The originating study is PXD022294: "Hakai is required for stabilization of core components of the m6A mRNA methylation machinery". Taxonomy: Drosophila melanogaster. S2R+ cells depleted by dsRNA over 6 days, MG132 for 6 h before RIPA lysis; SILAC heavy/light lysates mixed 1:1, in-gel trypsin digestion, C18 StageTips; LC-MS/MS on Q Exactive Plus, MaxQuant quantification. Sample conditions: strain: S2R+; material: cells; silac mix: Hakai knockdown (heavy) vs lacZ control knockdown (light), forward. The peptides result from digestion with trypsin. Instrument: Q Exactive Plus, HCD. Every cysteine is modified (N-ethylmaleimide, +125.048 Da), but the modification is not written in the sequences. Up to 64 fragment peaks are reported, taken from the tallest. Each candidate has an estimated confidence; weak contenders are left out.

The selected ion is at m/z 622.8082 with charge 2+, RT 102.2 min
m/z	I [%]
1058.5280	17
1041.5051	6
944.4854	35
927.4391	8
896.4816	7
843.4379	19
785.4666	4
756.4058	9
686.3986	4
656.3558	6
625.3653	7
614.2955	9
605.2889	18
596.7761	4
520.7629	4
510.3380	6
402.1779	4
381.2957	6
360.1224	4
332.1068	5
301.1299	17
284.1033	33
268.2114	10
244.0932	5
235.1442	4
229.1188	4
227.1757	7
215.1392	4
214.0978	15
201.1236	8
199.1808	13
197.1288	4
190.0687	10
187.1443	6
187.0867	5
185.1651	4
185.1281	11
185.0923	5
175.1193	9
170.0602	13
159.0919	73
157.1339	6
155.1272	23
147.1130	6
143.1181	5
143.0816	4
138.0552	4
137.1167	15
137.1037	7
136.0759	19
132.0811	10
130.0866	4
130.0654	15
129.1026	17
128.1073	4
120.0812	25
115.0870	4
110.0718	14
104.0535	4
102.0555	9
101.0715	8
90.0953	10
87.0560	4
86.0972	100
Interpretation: WNTSMDELLK[Label:13C(6)15N(2)] (99%)
Modified residues: a heavy SILAC label on K10
Molecular formula: C48[13C]6H85N11[15N]2O18S
Error: +1.6 ppm
Explained intensity: 57%
Taxon: Drosophila melanogaster
Neutral mass: 1243.602 Da
Fragment matches: 155.1272: y1 | 268.2114: y2 | 381.2957: y3 | 510.3380: y4 | 625.3653: y5 | 756.4058: y6 | 843.4379: y7 | 944.4854: y8 | 1058.5280: y9 | 301.1299: b2 | 402.1779: b3 | 137.1167: y1-H2O | 1041.5051: y9-NH3 | 520.7629: y9-H2O 2+ | 284.1033: b2-NH3 | 614.2955: precursor-NH3 2+ | 199.1808: int. LL-CO | 227.1757: int. LL | 86.0972: immonium L/I | 87.0560: immonium N | 102.0555: immonium E | 104.0535: immonium M | 159.0919: immonium W